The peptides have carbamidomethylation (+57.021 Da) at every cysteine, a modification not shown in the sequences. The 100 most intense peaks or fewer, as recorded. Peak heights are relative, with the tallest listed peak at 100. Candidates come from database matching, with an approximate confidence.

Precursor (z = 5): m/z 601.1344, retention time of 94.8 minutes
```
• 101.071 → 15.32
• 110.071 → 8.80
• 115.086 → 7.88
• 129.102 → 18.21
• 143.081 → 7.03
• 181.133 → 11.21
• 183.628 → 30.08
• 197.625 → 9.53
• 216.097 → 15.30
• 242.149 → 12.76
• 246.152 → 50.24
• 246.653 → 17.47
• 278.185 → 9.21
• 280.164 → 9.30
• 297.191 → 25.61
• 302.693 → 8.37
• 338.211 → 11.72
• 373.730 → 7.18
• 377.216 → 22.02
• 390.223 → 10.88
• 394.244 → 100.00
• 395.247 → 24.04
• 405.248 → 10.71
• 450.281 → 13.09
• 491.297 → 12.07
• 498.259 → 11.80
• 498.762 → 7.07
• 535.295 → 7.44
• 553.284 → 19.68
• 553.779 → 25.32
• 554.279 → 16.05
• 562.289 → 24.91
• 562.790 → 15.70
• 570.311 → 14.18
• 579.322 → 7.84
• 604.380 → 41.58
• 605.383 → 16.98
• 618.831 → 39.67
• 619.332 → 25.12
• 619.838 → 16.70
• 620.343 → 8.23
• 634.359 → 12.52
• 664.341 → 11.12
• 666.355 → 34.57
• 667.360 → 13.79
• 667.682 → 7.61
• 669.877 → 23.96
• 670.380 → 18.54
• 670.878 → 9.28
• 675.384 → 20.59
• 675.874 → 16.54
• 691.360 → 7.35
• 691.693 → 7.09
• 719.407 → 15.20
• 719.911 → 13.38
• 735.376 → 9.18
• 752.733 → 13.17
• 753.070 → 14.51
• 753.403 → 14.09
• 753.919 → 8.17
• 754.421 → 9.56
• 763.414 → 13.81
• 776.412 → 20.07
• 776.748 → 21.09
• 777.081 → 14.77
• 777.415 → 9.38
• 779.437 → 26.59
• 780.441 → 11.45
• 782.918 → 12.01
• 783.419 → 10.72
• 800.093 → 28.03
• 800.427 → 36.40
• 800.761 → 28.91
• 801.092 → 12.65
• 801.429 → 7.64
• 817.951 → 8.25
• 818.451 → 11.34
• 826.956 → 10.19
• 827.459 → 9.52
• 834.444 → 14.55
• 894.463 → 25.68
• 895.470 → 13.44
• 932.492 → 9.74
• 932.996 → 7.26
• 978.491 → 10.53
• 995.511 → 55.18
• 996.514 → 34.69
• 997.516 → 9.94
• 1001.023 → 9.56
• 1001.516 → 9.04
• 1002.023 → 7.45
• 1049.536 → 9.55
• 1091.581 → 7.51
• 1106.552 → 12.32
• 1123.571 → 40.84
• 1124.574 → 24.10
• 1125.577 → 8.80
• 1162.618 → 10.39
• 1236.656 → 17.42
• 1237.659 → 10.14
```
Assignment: KAPPPLAAALAHEAVSQLLQTDLSEFRK, 99%
Precursor error: -1.3 ppm
Matched intensity: 88%
From protein: Protein phosphatase 1F (PPM1F, P49593)
Species: Homo sapiens
Measured neutral mass: 3000.636 Da
Peak identities: 450.281 y3, 579.322 y4, 666.355 y5, 779.437 y6, 390.223 y6^2, 894.463 y7, 995.511 y8, 498.259 y8^2, 1123.571 y9, 562.289 y9^2, 1236.656 y10, 618.831 y10^2, 782.918 y13^2, 932.492 y16^2, 1001.023 y17^2, 667.682 y17^3, 691.360 y18^3, 752.733 y20^3, 776.412 y21^3, 800.093 y22^3, 297.191 b3, 394.244 b4, 197.625 b4^2, 491.297 b5, 246.152 b5^2, 604.380 b6, 302.693 b6^2, 338.211 b7^2, 373.730 b8^2, 634.359 b13^2, 669.877 b14^2, 719.407 b15^2, 826.956 b17^2, 129.102 y1-18, 978.491 y8-17, 1106.552 y9-17, 553.284 y9-18^2, 553.779 y9-17^2, 280.164 b3-17, 377.216 b4-17, 753.919 b16-18^2, 754.421 b16-17^2, 817.951 b17-18^2, 115.086 int AA-28, 143.081 int AA, 216.097 int SQ, 242.149 int QL, 405.248 int PPPL, 101.071 imm(Q), 110.071 imm(H), 246.653 b5^2 13C, 395.247 b4 13C, 498.762 y8^2 13C, 554.279 y9-17^2 13C, 562.790 y9^2 13C, 605.383 b6 13C, 619.332 y10^2 13C, 619.838 y10^2 13C2, 620.343 y10^2 13C3, 667.360 y5 13C, 670.380 b14^2 13C, 670.878 b14^2 13C2, 691.693 y18^3 13C, 719.911 b15^2 13C, 753.070 y20^3 13C, 753.403 y20^3 13C2, 776.748 y21^3 13C, 777.081 y21^3 13C2, 777.415 y21^3 13C3, 780.441 y6 13C, 783.419 y13^2 13C, 800.427 y22^3 13C, 800.761 y22^3 13C2, 801.092 y22^3 13C3, 818.451 b17-18^2 13C, 827.459 b17^2 13C, 895.470 y7 13C, 932.996 y16^2 13C, 996.514 y8 13C, 997.516 y8 13C2, 1124.574 y9 13C, 1125.577 y9 13C2, 1237.659 y10 13C

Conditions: The sample was taken from Homo sapiens. Sample details: extract: whole proteome; method: triplex SILAC (light/medium/heavy), basic reversed-phase fractionation, Q Exactive; silac mix: light lenalidomide 1 uM, medium lenalidomide 10 uM, heavy DMSO; fraction: 11. Digestion was done with trypsin. Fragmented by HCD.